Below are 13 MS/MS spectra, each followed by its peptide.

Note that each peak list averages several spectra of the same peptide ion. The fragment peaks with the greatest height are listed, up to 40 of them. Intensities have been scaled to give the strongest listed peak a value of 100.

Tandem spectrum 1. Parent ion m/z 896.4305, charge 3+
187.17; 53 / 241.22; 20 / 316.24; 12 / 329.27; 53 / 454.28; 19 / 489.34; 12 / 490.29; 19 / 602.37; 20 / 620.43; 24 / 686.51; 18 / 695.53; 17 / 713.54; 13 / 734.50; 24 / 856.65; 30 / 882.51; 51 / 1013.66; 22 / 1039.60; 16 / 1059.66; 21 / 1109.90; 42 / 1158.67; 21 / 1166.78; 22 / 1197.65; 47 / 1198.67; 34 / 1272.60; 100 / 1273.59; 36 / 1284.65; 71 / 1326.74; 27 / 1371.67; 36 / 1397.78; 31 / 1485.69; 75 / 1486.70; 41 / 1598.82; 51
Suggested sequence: VSAVLTNGAYLLNVDC(+57.02)DHYFNSSK (confidence 0.90)
Ions assigned:
m/z 187.17: b2
m/z 241.22: b3-NH3
m/z 329.27: a4
m/z 686.51: y11++
m/z 856.65: y14++
m/z 882.51: y7
m/z 1109.90: y19++
m/z 1272.60: y10
m/z 1273.59: y10 13C
m/z 1371.67: y11
m/z 1485.69: y12
m/z 1486.70: y12 13C
m/z 1598.82: y13

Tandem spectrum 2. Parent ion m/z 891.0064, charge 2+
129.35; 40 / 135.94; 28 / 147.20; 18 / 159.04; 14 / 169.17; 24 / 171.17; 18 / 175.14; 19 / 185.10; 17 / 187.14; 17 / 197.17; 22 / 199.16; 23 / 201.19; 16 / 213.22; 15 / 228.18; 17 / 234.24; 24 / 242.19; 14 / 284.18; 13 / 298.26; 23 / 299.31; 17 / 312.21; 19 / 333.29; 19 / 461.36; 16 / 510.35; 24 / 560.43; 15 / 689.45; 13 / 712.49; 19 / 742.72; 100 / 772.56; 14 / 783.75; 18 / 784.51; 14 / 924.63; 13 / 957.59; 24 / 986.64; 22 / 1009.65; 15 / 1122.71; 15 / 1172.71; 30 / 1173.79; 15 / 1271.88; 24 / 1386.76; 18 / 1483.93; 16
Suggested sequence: VPTPN(+0.98)VSVVDLVVQVSK (confidence 0.99)
Ions assigned:
m/z 129.35: y1-H2O
m/z 147.20: y1
m/z 169.17: a2
m/z 197.17: b2
m/z 234.24: y2
m/z 298.26: b3
m/z 333.29: y3
m/z 461.36: y4
m/z 510.35: b5
m/z 560.43: y5
m/z 742.72: y14++
m/z 772.56: y7
m/z 986.64: y9
m/z 1009.65: b10
m/z 1122.71: b11
m/z 1172.71: y11
m/z 1173.79: y11 13C
m/z 1271.88: y12
m/z 1386.76: y13
m/z 1483.93: y14

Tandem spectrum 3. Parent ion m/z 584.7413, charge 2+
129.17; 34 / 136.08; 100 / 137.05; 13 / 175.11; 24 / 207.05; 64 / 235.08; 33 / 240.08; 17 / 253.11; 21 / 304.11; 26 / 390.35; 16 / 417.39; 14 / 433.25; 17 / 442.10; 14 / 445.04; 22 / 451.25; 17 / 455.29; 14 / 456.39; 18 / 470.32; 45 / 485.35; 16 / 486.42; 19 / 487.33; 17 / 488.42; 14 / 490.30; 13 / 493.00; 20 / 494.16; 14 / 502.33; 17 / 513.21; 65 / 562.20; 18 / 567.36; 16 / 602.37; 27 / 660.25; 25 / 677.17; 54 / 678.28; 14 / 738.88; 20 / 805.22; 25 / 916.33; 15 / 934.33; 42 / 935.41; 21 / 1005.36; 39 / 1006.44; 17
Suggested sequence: YAEQDEEER (confidence 0.99)
Ions assigned:
m/z 175.11: y1
m/z 207.05: a2
m/z 235.08: b2
m/z 304.11: y2
m/z 433.25: y3
m/z 562.20: y4
m/z 660.25: y5-NH3
m/z 677.17: y5
m/z 678.28: y5 13C
m/z 805.22: y6
m/z 916.33: y7-H2O
m/z 934.33: y7
m/z 935.41: y7 13C
m/z 1005.36: y8
m/z 1006.44: y8 13C

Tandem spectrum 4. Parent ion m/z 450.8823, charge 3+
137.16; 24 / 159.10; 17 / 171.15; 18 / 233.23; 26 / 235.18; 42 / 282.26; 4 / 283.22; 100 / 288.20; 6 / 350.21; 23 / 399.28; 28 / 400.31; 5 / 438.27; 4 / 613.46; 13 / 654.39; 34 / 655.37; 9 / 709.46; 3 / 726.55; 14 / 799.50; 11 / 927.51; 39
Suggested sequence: YFLGTDSAPHDK (confidence 0.90)
Ions assigned:
m/z 283.22: a2
m/z 399.28: y3
m/z 400.31: y3 13C
m/z 654.39: y6
m/z 655.37: y6 13C
m/z 927.51: y9

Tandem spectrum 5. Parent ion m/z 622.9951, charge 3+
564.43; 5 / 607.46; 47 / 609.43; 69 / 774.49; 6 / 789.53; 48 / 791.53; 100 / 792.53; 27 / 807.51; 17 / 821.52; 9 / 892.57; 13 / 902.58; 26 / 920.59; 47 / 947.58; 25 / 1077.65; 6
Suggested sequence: VSDHGLPTLVGPSFSPTR (confidence 0.90)
Ions assigned:
m/z 607.46: y5
m/z 609.43: b6
m/z 789.53: b8-H2O
m/z 791.53: y7
m/z 792.53: y7 13C
m/z 807.51: b8
m/z 892.57: a9
m/z 902.58: b9-H2O
m/z 920.59: b9
m/z 947.58: y9

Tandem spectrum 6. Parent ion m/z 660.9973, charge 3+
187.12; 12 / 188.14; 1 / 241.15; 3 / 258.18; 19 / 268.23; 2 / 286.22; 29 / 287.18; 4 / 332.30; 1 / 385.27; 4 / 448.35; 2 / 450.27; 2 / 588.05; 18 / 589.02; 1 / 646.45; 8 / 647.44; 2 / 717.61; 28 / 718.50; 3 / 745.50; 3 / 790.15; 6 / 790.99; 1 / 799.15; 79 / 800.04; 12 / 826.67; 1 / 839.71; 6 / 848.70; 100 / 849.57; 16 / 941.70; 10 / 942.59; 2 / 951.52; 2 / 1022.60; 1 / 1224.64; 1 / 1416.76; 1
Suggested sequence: VWVYSGDTDGRVPVTSSR (confidence 0.90)
Ions assigned:
m/z 258.18: a2
m/z 286.22: b2
m/z 385.27: b3
m/z 450.27: y4
m/z 588.05: y11++
m/z 646.45: y6
m/z 647.44: y6 13C
m/z 717.61: y14++
m/z 745.50: y7
m/z 790.15: y15-H2O++
m/z 799.15: y15++
m/z 839.71: y16-H2O++
m/z 848.70: y16++
m/z 941.70: y17++

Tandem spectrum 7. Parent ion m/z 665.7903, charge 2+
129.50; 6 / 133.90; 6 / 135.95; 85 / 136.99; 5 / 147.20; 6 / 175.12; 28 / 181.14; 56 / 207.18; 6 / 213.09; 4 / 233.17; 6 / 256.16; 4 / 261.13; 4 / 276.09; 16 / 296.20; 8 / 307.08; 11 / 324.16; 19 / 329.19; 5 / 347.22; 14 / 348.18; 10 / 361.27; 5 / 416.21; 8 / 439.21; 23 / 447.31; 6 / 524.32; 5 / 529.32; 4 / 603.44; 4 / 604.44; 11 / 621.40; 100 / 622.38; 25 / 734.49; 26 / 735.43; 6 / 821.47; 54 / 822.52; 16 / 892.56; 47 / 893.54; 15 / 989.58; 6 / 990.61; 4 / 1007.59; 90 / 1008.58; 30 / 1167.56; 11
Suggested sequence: YC(+57.02)DASLPYADR (confidence 0.99)
Ions assigned:
m/z 175.12: y1
m/z 296.20: a2
m/z 324.16: b2
m/z 361.27: y3
m/z 439.21: b3
m/z 524.32: y4
m/z 603.44: y5-H2O
m/z 604.44: y5-NH3
m/z 621.40: y5
m/z 622.38: y5 13C
m/z 734.49: y6
m/z 735.43: y6 13C
m/z 821.47: y7
m/z 822.52: y7 13C
m/z 892.56: y8
m/z 893.54: y8 13C
m/z 989.58: y9-H2O
m/z 1007.59: y9
m/z 1008.58: y9 13C
m/z 1167.56: y10

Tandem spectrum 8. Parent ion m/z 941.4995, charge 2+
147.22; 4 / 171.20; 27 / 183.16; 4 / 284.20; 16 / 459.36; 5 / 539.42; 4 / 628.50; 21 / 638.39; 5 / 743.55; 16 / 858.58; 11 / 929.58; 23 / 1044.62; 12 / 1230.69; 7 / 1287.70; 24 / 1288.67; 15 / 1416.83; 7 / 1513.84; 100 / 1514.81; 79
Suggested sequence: VVGIPEGVSDADDVAAIVR (confidence 0.99)
Ions assigned:
m/z 171.20: a2
m/z 628.50: y6
m/z 743.55: y7
m/z 858.58: y8
m/z 929.58: y9
m/z 1044.62: y10
m/z 1230.69: y12
m/z 1287.70: y13
m/z 1288.67: y13 13C
m/z 1416.83: y14
m/z 1513.84: y15
m/z 1514.81: y15 13C

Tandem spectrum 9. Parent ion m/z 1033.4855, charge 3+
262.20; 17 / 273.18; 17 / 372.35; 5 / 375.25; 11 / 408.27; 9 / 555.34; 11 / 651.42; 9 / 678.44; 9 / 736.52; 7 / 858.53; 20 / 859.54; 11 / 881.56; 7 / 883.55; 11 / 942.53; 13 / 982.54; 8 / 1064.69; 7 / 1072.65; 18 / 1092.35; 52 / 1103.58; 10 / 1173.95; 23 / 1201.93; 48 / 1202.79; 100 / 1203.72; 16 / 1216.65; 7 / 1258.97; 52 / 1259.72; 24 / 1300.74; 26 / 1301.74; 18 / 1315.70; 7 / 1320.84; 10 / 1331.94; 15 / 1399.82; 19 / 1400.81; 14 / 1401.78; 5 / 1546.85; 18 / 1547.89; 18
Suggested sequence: YSNAFLGYGPEESHFVVELTYNYGVDK (confidence 0.99)
Ions assigned:
m/z 262.20: y2
m/z 408.27: a4
m/z 555.34: a5
m/z 678.44: b6-H2O or y6-NH3
m/z 736.52: b7-NH3
m/z 858.53: y7
m/z 859.54: y7 13C
m/z 942.53: y8-NH3
m/z 1072.65: y9
m/z 1092.35: y19++
m/z 1173.95: y20++
m/z 1201.93: y21++
m/z 1202.79: b21++
m/z 1258.97: y22++
m/z 1259.72: b22++
m/z 1300.74: y11
m/z 1301.74: y11 13C
m/z 1399.82: y12
m/z 1400.81: y12 13C
m/z 1546.85: y13
m/z 1547.89: y13 13C

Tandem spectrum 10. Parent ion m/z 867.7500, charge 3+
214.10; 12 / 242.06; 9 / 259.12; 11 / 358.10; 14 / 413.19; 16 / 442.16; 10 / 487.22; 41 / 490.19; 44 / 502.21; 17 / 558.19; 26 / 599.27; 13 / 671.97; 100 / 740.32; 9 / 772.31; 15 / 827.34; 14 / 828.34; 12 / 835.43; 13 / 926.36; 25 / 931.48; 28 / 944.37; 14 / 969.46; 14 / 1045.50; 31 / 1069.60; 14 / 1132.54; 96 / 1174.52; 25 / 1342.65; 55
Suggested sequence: WVDIEEATWEPAENVDTELVQK (confidence 0.90)
Ions assigned:
m/z 487.22: y4
m/z 599.27: y5-NH3
m/z 671.97: y12++
m/z 772.31: b6
m/z 827.34: b14-H2O++ or b14-NH3++
m/z 926.36: b8-H2O
m/z 931.48: y8
m/z 944.37: b8
m/z 1045.50: y9
m/z 1174.52: y10
m/z 1342.65: y12

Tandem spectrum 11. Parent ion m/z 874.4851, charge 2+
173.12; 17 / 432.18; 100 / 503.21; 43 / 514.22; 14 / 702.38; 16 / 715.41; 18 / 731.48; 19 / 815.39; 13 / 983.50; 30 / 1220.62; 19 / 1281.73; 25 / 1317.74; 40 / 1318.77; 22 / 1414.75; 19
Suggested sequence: YGLPPSFLSAVLAPSTK (confidence 0.90)
Ions assigned:
m/z 432.18: y4
m/z 503.21: y5
m/z 715.41: y7
m/z 1220.62: y12
m/z 1317.74: y13
m/z 1318.77: y13 13C
m/z 1414.75: y14

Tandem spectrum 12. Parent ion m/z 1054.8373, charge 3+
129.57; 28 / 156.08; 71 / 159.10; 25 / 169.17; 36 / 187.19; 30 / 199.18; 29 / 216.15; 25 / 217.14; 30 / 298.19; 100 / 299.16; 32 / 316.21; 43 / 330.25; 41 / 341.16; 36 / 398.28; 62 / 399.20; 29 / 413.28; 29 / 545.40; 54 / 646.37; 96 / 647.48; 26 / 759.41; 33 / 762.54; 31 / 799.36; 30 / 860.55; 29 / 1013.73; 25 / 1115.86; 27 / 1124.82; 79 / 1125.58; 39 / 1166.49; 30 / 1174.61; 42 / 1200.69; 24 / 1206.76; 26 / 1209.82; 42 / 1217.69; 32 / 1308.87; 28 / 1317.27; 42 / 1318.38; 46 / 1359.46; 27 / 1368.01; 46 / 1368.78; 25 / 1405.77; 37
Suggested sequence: VSELTNTAVGAELTHSFSTNENTLTFGGQH (confidence 0.99)
Ions assigned:
m/z 156.08: y1
m/z 159.10: a2
m/z 169.17: b2-H2O
m/z 187.19: b2
m/z 298.19: b3-H2O
m/z 316.21: b3
m/z 341.16: y3
m/z 398.28: y4
m/z 545.40: y5
m/z 646.37: y6
m/z 647.48: y6 13C
m/z 759.41: y7
m/z 762.54: b15++
m/z 860.55: y8
m/z 1115.86: y21-H2O++
m/z 1124.82: y21++
m/z 1200.69: y11-NH3 or y23-H2O++
m/z 1209.82: y23++
m/z 1217.69: y11
m/z 1317.27: y25++
m/z 1318.38: y12
m/z 1368.01: y26++
m/z 1405.77: y13

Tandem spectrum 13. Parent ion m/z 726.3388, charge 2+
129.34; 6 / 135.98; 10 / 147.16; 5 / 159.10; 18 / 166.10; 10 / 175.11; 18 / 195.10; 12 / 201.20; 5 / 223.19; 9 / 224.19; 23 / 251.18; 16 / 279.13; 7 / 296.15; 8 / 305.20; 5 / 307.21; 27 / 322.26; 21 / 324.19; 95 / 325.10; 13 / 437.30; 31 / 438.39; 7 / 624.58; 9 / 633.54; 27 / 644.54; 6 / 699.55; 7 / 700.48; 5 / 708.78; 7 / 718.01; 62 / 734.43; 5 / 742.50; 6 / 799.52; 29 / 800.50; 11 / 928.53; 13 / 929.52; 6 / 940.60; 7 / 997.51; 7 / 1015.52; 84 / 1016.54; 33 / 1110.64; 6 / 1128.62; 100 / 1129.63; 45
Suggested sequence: WHLSEGGFSEFR (confidence 0.99)
Ions assigned:
m/z 175.11: y1
m/z 296.15: a2
m/z 305.20: y2-NH3
m/z 307.21: b2-NH3
m/z 322.26: y2
m/z 324.19: b2
m/z 437.30: b3
m/z 438.39: b3 13C
m/z 624.58: y11-H2O++
m/z 633.54: y11++
m/z 742.50: y6
m/z 799.52: y7
m/z 800.50: y7 13C
m/z 928.53: y8
m/z 929.52: y8 13C
m/z 997.51: y9-H2O
m/z 1015.52: y9
m/z 1016.54: y9 13C
m/z 1110.64: y10-H2O
m/z 1128.62: y10
m/z 1129.63: y10 13C

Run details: The specimen is from Zea mays. Frag. method: HCD. Fragment masses are of low resolution, good to about 0.5 m/z.